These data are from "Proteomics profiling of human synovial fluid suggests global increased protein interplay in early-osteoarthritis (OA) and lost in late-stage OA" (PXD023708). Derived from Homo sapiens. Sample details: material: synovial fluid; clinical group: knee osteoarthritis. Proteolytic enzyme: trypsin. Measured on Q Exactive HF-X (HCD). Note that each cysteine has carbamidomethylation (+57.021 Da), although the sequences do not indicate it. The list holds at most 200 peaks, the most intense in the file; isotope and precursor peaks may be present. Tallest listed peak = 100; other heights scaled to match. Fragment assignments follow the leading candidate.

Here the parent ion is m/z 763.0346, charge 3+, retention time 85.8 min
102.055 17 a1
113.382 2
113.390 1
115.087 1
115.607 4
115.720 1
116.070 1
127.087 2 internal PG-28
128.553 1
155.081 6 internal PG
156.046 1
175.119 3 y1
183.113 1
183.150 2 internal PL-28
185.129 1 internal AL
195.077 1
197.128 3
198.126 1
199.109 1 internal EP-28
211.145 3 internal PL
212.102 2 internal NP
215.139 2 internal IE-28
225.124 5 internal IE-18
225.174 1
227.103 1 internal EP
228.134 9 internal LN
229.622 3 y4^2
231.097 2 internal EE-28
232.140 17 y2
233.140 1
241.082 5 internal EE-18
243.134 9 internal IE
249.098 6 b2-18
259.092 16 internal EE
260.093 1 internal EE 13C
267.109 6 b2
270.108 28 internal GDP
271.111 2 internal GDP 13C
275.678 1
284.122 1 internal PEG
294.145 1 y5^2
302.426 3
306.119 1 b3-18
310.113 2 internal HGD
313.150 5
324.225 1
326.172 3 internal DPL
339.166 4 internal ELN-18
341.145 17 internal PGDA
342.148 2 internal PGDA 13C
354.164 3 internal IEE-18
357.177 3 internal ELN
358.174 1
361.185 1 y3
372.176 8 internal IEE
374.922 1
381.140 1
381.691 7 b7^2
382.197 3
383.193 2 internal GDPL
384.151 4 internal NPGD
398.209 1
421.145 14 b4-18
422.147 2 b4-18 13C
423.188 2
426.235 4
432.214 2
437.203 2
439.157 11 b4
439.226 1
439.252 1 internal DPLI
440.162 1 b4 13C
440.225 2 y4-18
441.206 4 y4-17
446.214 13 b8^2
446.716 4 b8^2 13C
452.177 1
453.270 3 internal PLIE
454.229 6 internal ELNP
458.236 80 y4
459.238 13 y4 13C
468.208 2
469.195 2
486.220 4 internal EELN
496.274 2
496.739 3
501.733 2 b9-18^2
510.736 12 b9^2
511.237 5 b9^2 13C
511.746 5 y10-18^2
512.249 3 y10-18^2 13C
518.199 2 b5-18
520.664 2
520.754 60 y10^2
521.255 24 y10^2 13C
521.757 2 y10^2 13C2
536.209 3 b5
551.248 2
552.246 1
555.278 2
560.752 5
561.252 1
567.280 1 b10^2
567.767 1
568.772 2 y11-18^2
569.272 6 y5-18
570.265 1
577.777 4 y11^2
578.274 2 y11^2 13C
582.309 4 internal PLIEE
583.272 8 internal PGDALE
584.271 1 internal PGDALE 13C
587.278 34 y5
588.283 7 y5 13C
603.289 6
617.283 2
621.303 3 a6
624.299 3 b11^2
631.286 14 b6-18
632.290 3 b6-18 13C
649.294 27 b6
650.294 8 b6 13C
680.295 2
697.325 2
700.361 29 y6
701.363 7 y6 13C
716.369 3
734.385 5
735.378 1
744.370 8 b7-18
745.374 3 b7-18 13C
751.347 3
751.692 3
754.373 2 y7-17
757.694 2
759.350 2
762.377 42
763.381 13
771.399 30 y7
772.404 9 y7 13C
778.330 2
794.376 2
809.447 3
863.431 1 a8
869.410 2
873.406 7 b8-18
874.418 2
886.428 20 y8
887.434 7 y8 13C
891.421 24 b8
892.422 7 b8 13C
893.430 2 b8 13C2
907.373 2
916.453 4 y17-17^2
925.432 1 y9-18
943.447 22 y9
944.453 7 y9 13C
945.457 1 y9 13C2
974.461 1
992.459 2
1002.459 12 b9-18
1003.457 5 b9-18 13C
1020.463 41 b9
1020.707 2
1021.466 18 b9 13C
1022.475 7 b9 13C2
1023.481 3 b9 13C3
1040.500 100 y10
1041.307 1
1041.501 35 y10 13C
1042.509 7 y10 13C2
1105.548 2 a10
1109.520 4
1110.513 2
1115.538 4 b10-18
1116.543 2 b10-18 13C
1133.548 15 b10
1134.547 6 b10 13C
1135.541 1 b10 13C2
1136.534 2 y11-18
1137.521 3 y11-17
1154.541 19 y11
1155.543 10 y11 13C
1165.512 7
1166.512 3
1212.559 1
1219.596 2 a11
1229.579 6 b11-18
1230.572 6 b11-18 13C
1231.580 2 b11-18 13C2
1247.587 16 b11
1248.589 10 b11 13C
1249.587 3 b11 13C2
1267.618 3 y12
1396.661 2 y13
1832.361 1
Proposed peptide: EHGDPLIEELNPGDALEPEGR
Conf.: 99%
Other candidates: nothing close
PTMs: none | Formula: C97H151N27O37 | Calculated mass: 2286.0764 Da | Mass error: +2.4 ppm | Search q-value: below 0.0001 | Source protein: Cartilage acidic protein 1 (CRTAC1, Q9NQ79) | Position in protein: 383-403 | Taxon: Homo sapiens | Measured neutral mass: 2286.082 Da | Residues whose order the peaks leave open: E1-H2, G3-D4